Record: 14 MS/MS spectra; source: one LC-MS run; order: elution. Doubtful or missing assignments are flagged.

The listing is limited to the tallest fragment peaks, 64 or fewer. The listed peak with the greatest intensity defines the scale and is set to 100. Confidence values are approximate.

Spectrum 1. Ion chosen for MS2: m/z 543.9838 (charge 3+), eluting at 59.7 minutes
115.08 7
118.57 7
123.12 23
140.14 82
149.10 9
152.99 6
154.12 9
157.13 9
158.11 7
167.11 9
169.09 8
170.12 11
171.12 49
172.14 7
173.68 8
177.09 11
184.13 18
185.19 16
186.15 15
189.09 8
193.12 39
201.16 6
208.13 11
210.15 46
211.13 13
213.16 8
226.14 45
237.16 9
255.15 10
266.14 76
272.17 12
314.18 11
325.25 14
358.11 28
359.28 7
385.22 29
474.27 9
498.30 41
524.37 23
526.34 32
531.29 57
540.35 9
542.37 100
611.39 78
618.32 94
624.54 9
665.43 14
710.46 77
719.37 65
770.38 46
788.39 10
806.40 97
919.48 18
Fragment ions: y2 +PR at 272.17, y4 +TT at 474.27, y5 +G at 531.29, y6 +S at 618.32, y7 +T at 719.37, y8 +S at 806.40, y9 +L at 919.48, b2 +AK[GG] at 314.18, b3 +A at 385.22, b4 +I at 498.30, b5 +I at 611.39, b6 +V at 710.46, y2-NH3 at 255.15, y8-H2O at 788.39, internal ST at 189.09, internal IV at 213.16
First choice: AK[GG]AIIVLSTSGTTPR with an M+1 precursor
Match confidence: almost certain, 99%
PTMs: a diglycine remnant of ubiquitin on K2; Precursor neutral mass: 1628.930 Da (M+1 peak); Stretches of unproven order: A1-K2, P14-R15

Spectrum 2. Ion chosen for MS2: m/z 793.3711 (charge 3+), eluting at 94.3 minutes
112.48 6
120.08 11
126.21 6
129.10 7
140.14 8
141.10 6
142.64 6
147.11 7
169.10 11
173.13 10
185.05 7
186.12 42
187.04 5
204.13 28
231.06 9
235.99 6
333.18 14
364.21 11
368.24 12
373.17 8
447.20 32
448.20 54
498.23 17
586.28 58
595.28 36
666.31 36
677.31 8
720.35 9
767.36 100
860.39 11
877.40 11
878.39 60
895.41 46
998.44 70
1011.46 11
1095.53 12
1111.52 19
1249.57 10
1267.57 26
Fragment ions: y1 +K at 147.11, y2 +G at 204.13, y3 +E at 333.18, y4 +D at 448.20, y5 +F at 595.28, y6 +A at 666.31, y7 +T at 767.36, y8 +Q at 895.41, y10 +SL at 1095.53, y12 +GD at 1267.57, b2 +DD at 231.06, b5 +VK[Carbamidomethyl]A at 586.28, b9 at 998.44, b10 +L at 1111.52, y1-H2O at 129.10, y2-H2O at 186.12, y8-H2O at 877.40, y8-NH3 at 878.39, y12-H2O at 1249.57, internal AP-CO at 141.10, internal AP at 169.10, internal LGDS at 373.17, imm. F at 120.08
First choice: DDVK[Carbamidomethyl]APEGELGDSLQTAFDEGK
Match confidence: about even, 45%
Alternative assignments: [Carbamidomethyl]-DDVKAPEGELGDSLQTAFDEGK - less likely, 10%; DD[Carbamidomethyl]VKAPEGELGDSLQTAFDEGK - less likely, 10%; D[Carbamidomethyl]DVKAPEGELGDSLQTAFDEGK - less likely, 10%
Precursor neutral mass: 2377.091 Da

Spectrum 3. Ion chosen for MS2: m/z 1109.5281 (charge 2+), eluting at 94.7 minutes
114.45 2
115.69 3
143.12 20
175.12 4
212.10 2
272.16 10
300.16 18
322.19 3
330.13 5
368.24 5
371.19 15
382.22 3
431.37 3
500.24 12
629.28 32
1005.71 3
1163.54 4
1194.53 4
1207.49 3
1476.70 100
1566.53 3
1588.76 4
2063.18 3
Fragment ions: y1 +R at 175.12, y12 at 1476.70, b2 +[Carbamidomethyl]-LE at 300.16, b3 +A at 371.19, b4 +E at 500.24, b5 +E at 629.28, a1 at 143.12, a2 at 272.16, internal EAE at 330.13
First choice: [Carbamidomethyl]-LEAEEIPSEDQNEFLLER
Match confidence: less likely, 35%
Precursor neutral mass: 2217.042 Da

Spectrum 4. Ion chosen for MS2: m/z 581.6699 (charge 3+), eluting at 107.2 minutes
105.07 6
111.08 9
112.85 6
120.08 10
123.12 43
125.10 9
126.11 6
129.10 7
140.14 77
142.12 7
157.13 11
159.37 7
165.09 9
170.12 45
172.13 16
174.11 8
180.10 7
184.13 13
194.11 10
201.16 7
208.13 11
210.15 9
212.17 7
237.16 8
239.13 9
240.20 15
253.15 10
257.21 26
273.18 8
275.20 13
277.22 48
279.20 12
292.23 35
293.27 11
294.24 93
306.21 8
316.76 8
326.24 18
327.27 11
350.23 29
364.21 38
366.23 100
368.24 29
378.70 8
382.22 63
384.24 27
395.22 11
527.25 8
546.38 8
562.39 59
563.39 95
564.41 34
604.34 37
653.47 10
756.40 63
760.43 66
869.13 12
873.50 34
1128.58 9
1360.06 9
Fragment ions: y6 at 604.34, y8 +GV at 760.43, y9 +L at 873.50, b7 at 756.40, b7 2+ at 378.70
First choice: SK[GG]LGANAILGVSLAASR with an M+1 precursor
Match confidence: more likely than not, 70%
Precursor neutral mass: 1741.988 Da (M+1 peak)

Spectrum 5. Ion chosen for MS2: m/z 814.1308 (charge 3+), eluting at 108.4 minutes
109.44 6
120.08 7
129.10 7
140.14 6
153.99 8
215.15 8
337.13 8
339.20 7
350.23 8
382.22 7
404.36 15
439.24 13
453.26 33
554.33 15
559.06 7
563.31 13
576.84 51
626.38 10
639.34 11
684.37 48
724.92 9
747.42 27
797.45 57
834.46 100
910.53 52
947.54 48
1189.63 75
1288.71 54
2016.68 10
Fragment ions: none made
First choice: no confident match
Precursor neutral mass: 2439.371 Da

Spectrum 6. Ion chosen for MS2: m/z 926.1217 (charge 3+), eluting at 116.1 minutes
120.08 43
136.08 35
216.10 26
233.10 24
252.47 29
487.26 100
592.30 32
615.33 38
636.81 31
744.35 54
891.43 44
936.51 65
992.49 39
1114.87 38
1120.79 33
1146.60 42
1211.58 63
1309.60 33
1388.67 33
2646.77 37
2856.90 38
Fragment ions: y4 at 487.26, y5 +Q at 615.33, y6 +E at 744.35, y7 +F at 891.43, y8 +T at 992.49, y11 +STE at 1309.60, b5 at 592.30, internal SQ at 216.10, imm. F at 120.08, imm. Y at 136.08
First choice: YTLDVEAFK[GG]SVVSTETFEQPSQR with an M+1 precursor
Match confidence: highly likely, 90%
PTMs: a diglycine remnant of ubiquitin on K9; Precursor neutral mass: 2775.343 Da (M+1 peak); Stretches of unproven order: Y1-V5, E6-V12, S13-E15, P20-R23

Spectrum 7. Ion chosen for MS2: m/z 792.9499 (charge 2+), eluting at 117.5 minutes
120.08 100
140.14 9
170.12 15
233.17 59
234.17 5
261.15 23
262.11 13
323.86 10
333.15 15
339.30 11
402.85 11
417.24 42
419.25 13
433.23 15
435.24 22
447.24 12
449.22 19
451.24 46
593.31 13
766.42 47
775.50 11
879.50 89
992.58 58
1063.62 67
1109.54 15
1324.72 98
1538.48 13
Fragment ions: y6 at 766.42, y7 +I at 879.50, y8 +I at 992.58, y9 +A at 1063.62, y12 +GGF at 1324.72, b6 at 593.31, a2 at 233.17, internal GGFA at 333.15, imm. F at 120.08
First choice: FLGGFAIITK[Carbamidomethyl]SFAR
Match confidence: less likely, 35%
Precursor neutral mass: 1583.885 Da

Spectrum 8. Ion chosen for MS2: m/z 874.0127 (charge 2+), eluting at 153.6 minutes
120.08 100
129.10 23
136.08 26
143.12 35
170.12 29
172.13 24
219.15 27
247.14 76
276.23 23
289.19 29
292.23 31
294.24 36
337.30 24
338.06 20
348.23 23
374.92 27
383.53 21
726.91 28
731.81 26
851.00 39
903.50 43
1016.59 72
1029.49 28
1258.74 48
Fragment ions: y3 +AAK at 289.19, y9 at 903.50, y10 +L at 1016.59, y11 +K[GG] at 1258.74, b2 +FV at 247.14, y1-H2O at 129.10, a2 at 219.15, imm. F at 120.08
First choice: FVLQK[GG]LLTTIADAAK with an M+1 precursor
Match confidence: highly likely, 90%
PTMs: a diglycine remnant of ubiquitin on K5; Precursor neutral mass: 1746.011 Da (M+1 peak); Stretches of unproven order: F1-V2, L3-Q4, L7-D12, A13-K15

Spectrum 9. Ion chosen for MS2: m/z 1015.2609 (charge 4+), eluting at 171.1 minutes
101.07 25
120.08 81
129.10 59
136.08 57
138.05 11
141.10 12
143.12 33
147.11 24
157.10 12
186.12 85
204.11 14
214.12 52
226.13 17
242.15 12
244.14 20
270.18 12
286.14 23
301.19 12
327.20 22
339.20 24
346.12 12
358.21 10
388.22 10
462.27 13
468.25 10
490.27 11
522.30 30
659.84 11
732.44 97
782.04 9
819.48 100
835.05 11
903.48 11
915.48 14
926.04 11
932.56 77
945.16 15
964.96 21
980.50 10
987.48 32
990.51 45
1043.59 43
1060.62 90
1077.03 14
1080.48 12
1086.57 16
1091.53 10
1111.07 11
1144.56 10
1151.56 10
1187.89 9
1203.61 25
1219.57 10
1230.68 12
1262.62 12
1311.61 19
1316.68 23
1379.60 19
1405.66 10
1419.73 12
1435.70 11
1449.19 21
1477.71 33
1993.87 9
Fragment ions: y1 +K at 147.11, y5 at 732.44, y6 +S at 819.48, y7 +L at 932.56, y8 +Q at 1060.62, b2 +GV at 157.10, b3 +L at 270.18, b4 +G at 327.20, b5 +Y at 490.27, y5-NH3 2+ at 358.21, y8-NH3 at 1043.59, y8-NH3 2+ at 522.30, b10-H2O at 987.48, a2 at 129.10, a5 at 462.27, internal DAV at 286.14, internal TED at 346.12, imm. Q at 101.07, imm. F at 120.08, imm. Y at 136.08
First choice: GVLGYTEDAVVSSDFLGDTHASIFDASAGIQLSPK[GG]FVK with an M+2 precursor
Match confidence: about even, 60%
Precursor neutral mass: 4057.014 Da (M+2 peak)

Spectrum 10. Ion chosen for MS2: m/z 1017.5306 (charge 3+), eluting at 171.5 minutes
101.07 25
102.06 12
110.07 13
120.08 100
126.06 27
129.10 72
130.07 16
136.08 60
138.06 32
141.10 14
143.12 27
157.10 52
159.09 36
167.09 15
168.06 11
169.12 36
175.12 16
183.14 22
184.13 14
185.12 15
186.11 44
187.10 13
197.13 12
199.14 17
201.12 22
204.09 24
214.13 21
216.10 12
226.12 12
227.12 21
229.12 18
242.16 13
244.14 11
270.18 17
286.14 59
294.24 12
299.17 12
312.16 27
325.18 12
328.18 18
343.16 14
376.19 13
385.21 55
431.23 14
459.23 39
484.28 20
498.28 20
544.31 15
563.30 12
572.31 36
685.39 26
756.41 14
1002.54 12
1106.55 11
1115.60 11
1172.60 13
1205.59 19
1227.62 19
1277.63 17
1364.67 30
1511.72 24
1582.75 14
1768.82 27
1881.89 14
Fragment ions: y2 +DK[GG] at 376.19, y11 at 1277.63, y12 +S at 1364.67, y13 +F at 1511.72, y14 +A at 1582.75, y16 +AD at 1768.82, y17 +I at 1881.89, b2 +GV at 157.10, b3 +E at 286.14, b4 +V at 385.21, b5 +V at 484.28, y3-H2O at 459.23, a2 at 129.10, internal PVD at 312.16, internal PVDFI at 572.31, internal PVDFII at 685.39, imm. E at 102.06, imm. F at 120.08
First choice: GVEVVLPVDFIIADAFSADANTKTVTDK[GG] with an M+1 precursor
Match confidence: more likely than not, 75%
Alternative assignments: GVEVVLPVDFIIADAFSADANTK[GG]TVTDK with an M+1 precursor - less likely, 15%
Precursor neutral mass: 3049.570 Da (M+1 peak)

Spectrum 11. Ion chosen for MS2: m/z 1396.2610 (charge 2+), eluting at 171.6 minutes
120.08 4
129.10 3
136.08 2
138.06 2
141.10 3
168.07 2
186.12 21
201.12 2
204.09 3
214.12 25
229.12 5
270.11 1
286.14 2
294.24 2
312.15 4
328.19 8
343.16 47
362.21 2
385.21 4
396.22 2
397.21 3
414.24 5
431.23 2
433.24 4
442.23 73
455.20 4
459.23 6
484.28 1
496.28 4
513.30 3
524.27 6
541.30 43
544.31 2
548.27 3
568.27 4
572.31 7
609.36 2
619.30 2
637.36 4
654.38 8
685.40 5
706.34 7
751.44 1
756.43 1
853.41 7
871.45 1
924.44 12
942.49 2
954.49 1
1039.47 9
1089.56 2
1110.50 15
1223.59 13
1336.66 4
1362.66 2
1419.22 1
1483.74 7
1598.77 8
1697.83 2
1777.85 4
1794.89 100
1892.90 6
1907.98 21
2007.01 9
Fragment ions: y3 +NTK at 362.21, y4 +A at 433.24, y5 +D at 548.27, y6 +A at 619.30, y7 +S at 706.34, y8 +F at 853.41, y9 +A at 924.44, y10 +D at 1039.47, y11 +A at 1110.50, y12 +I at 1223.59, y13 +I at 1336.66, y14 +F at 1483.74, y15 +D at 1598.77, y16 +V at 1697.83, y17 +P at 1794.89, y18 +L at 1907.98, y18 2+ at 954.49, y19 +V at 2007.01, y1-H2O at 129.10, y17-NH3 at 1777.85, internal KG at 186.12, internal VE-CO at 201.12, internal VE at 229.12, internal GVE at 286.14, internal PVD at 312.15, internal VEV at 328.19, internal GVEV at 385.21, internal KGVE at 414.24, internal PVDF at 459.23, internal PVDFI at 572.31, internal PVDFII at 685.40, imm. F at 120.08
First choice: AKAKGVEVVLPVDFIIADAFSADANTK with an M+2 precursor
Match confidence: almost certain, 99%
PTMs: none; Precursor neutral mass: 2790.507 Da (M+2 peak); Stretches of unproven order: A1-V8, N25-K27

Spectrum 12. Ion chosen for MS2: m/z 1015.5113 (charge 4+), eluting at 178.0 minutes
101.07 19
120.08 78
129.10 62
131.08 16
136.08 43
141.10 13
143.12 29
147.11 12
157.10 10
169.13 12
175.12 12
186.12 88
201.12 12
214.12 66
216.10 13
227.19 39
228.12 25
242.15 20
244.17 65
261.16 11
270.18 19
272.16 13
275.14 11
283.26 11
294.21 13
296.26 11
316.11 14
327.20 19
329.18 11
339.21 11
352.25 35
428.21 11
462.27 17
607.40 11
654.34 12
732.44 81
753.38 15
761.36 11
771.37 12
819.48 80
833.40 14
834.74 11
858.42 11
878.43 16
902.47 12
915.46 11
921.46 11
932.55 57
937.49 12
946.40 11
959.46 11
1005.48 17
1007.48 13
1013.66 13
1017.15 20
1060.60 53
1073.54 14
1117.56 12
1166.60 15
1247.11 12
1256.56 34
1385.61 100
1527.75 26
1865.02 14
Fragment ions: y1 +K at 147.11, y5 at 732.44, y6 +S at 819.48, y7 +L at 932.55, y8 +Q at 1060.60, b2 +GV at 157.10, b3 +L at 270.18, b4 +G at 327.20, b10 at 1005.48, a2 at 129.10, internal SAG at 216.10, internal AGI at 242.15, internal EDA at 316.11, internal QLS at 329.18, imm. F at 120.08, imm. Y at 136.08
First choice: GVLGYTEDAVVSSDFLGDSHSSIFDASAGIQLSPK[GG]FVK with an M+1 precursor
Match confidence: about even, 60%
Precursor neutral mass: 4058.016 Da (M+1 peak)

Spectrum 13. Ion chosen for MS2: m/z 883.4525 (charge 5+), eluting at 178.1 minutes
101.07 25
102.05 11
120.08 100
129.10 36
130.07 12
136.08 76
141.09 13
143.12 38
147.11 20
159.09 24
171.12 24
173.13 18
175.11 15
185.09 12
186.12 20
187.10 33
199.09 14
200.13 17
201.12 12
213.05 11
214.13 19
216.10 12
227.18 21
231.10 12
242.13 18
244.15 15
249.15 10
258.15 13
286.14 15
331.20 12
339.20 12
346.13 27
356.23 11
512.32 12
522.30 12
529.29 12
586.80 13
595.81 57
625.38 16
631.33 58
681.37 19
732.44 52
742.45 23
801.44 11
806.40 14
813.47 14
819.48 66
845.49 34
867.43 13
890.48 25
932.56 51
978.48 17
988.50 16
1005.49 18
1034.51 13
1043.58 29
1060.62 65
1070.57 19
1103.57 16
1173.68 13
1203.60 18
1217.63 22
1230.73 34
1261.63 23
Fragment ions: y5 at 732.44, y6 +S at 819.48, y7 +L at 932.56, y8 +Q at 1060.62, y9 +I at 1173.68, y10 +G at 1230.73, b2 +LK[GG] at 356.23, b4 +GV at 512.32, b7 +LGY at 845.49, b10 2+ +TED at 595.81, b11 +A at 1261.63, b11 2+ at 631.33, y8-NH3 at 1043.58, y8-NH3 2+ at 522.30, b2-NH3 at 339.20, b9-H2O 2+ at 529.29, b10-H2O 2+ at 586.80, internal SI-CO at 173.13, internal SI at 201.12, internal SAG at 216.10, internal TE at 231.10, internal DAV at 286.14, internal TED at 346.13, imm. Q at 101.07, imm. E at 102.05, imm. F at 120.08, imm. Y at 136.08
First choice: LK[GG]GVLGYTEDAVVSSDFLGDSHSSIFDASAGIQLSPK[GG]FVK
Match confidence: less likely, 35%
Alternative assignments: LK[GG]GVLGYTEDAVVSSDFLGDSHSSIFDASAGIQLSPKFVK[GG] - less likely, 5%
Precursor neutral mass: 4412.226 Da

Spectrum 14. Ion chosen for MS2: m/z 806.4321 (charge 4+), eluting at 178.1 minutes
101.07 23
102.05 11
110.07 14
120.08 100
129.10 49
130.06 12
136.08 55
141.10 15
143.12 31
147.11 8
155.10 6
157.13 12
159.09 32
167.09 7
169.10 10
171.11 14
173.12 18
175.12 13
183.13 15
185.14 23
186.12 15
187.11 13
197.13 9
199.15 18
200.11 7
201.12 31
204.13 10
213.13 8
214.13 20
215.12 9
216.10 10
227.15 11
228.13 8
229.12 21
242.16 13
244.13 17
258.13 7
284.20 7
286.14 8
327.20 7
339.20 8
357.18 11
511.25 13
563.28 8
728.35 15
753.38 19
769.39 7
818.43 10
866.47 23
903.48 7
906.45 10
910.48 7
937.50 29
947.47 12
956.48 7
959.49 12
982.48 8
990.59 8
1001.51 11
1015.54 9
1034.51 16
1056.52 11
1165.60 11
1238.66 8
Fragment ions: y1 +R at 175.12, y5 at 563.28, y8 +AAI at 818.43, y9 +E at 947.47, y10 +S at 1034.51, b2 +DI at 229.12, a2 at 201.12, imm. H at 110.07
First choice: DIVGAVLK[GG]ATDGGAHGVINVSVSEAAIEASTR with an M+1 precursor
Match confidence: about even, 50%
Alternative assignments: DIVGAVLK[GG]ATDGGAHGVIN[Deamidated]VSVSEAAIEASTR - less likely, 5%
Precursor neutral mass: 3221.699 Da (M+1 peak)

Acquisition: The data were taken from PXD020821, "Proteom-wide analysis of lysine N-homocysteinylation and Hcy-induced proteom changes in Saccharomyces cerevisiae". Cleavage enzyme: trypsin. Acquired on Q Exactive.